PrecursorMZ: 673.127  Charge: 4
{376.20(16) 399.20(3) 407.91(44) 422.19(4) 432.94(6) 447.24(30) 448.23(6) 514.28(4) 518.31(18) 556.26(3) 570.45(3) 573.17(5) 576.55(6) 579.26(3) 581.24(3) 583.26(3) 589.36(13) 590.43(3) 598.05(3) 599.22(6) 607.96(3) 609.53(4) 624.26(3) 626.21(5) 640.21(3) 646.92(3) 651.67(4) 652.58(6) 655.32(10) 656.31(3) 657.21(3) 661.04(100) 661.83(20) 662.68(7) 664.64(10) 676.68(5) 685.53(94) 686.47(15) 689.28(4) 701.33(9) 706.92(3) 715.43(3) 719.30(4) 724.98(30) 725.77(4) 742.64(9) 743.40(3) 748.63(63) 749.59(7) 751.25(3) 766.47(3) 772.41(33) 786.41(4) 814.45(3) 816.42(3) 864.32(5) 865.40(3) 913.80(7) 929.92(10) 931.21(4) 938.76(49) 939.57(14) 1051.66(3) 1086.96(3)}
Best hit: INHSNNAIVK[TMT6plex]PPEMTPQAAAK[TMT6plex], high, 90%
Modifications: a TMT 6/10/11-plex tag on K10 and a TMT 6/10/11-plex tag on K21
Elemental formula: C112[13C]8H199N31[15N]2O34S
Theoretical neutral mass: 2688.4787 Da
Matched intensity: 67%
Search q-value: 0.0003
Source protein: Splicing regulatory glutamine/lysine-rich protein 1 (SREK1, Q8WXA9)
Precursor neutral mass: 2688.479 Da
Fragment matches: {"y1": 376.20, "y2": 447.24, "y3": 518.31, "y4": 589.36, "y6": 814.45, "y6²⁺": 407.91, "y11²⁺": 685.53, "b7": 751.25, "b10²⁺": 661.04, "b15²⁺": 938.76, "b18³⁺": 724.98, "b19³⁺": 748.63, "b20³⁺": 772.41, "b15-NH3²⁺ or b15-H2O²⁺": 929.92, "y2 M+1": 448.23, "y4 M+1": 590.43}

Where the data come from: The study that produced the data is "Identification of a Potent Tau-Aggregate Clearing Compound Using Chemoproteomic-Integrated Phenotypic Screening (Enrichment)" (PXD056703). organism=Homo sapiens. Live SH-SY5Y cells treated with probe (5 µM) ± competitor (25 µM) 30 min; lysis, CuAAC click to biotin-azide, MeOH/CHCl3 precipitation, reduction/alkylation, streptavidin enrichment, on-bead trypsin digestion, TMT labelling, fractionation; Orbitrap Fusion Lumos. Sample conditions: strain: SH-SY5Y; material: cell lysate; extract: streptavidin enrichment of probe-labelled proteins. The enzyme used for digestion was trypsin. Tandem mass spectra were obtained on Orbitrap Fusion Lumos by means of CID fragmentation. Low-resolution MS/MS; allow 0.5 m/z on fragment masses.